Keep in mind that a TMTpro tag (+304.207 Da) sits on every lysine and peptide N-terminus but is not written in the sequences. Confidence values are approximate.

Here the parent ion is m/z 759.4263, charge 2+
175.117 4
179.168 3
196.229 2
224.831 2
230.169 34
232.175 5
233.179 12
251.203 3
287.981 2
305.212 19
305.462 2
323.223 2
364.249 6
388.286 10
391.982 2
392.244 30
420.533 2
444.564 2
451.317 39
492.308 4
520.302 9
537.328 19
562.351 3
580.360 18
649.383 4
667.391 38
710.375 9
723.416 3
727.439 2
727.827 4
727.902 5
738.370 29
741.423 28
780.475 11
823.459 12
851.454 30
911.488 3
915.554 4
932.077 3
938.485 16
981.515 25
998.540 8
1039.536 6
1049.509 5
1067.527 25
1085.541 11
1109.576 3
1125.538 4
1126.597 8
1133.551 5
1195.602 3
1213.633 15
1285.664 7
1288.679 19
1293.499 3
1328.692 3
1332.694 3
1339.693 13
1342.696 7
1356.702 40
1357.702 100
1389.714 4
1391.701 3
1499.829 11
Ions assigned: y1 (451.32), y2 (580.36), y3 (667.39), y4 (780.48), y5 (998.54), y6 (1126.60), b1 (392.24), b2 (520.30), b3 (738.37), b4 (851.45), b5 (938.49), b6 (1067.53), y2-H2O (562.35), y3-H2O (649.38), y5-NH3 (981.52), y6-NH3 (1109.58), b6-H2O (1049.51), a1 (364.25), a2 (492.31), a3 (710.38), a4 (823.46), a6 (1039.54), tag ion (305.21)
Putative peptide: SQW[Dioxidation]LSEK (prob. 0.90)
Modified residues: dioxidation on W3; Elemental formula: C55[13C]14H110N12[15N]4O21; Calculated mass: 1516.8383 Da; Precursor error: -0.1 ppm; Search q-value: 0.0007

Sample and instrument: The biological material was derived from Mus musculus. The sample: strain: C57BL/6J; genotype: wild type; mixed in run: ages 6, 15, 24 and 30 months. Enzyme: trypsin. Acquired on Orbitrap Fusion Lumos.